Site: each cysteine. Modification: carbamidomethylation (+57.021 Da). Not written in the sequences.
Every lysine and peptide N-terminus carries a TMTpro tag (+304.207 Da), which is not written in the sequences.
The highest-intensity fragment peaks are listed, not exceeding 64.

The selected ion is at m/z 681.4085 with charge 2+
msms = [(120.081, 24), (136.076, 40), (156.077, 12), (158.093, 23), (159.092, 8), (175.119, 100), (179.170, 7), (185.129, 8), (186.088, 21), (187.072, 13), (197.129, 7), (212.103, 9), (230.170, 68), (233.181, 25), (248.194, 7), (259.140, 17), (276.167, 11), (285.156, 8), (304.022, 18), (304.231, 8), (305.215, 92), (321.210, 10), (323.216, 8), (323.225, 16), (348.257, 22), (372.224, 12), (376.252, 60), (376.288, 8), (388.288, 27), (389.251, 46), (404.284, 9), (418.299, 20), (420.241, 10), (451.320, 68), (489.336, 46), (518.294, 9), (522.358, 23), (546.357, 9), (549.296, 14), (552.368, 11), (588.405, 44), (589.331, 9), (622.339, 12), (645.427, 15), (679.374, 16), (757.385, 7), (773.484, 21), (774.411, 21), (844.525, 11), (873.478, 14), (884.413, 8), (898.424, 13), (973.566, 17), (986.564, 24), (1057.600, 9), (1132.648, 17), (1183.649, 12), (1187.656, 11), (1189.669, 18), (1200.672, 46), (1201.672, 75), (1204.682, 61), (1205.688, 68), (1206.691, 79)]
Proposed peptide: ALVGQAELTR
Confidence in the match: 99%
Modifications: only the fixed ones; Theoretical neutral mass: 1360.7999 Da; Cleavages seen: 9 of 9; Residues whose order the peaks leave open: none
Identified fragments: 175.119 is y1, 276.167 is y2, 389.251 is y3, 518.294 is y4, 589.331 is y5, 774.411 is y7, 873.478 is y8, 986.564 is y9, 376.252 is b1, 489.336 is b2, 588.405 is b3, 645.427 is b4, 773.484 is b5, 844.525 is b6, 973.566 is b7, 158.093 is y1-NH3, 259.140 is y2-NH3, 372.224 is y3-NH3, 757.385 is y7-NH3, 348.257 is a1, 285.156 is int(VGQ), 305.215 is whole tag

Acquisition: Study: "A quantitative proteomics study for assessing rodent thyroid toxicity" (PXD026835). This one is from Rattus norvegicus. Male Wistar rats were fed the direct thyroid toxicant propylthiouracil or the indirect toxicant phenytoin at two doses for 2 or 4 weeks, or 4 weeks plus 2 weeks recovery, with vehicle-diet controls, to study thyroid toxicity by multi-omics. Liver and thyroid proteomes were measured in TMTpro 16-plex mixes, each combining treatment groups, controls and a pooled reference. The runs here are the two fractions of one liver TMT mix. Tissue lysed in RIPA buffer with inhibitors; SP3 digestion with trypsin; TMTpro 16-plex labelling; two fractions; nano-LC (UltiMate 3000, NanoMate ESI) on Q Exactive HF, top-15 data-dependent acquisition. Conditions of this sample: strain: Wistar (RjHan:WI), male; material: liver; fraction: 1. Digestion: trypsin. Peptides were fragmented with HCD and the spectra were recorded on Q Exactive HF.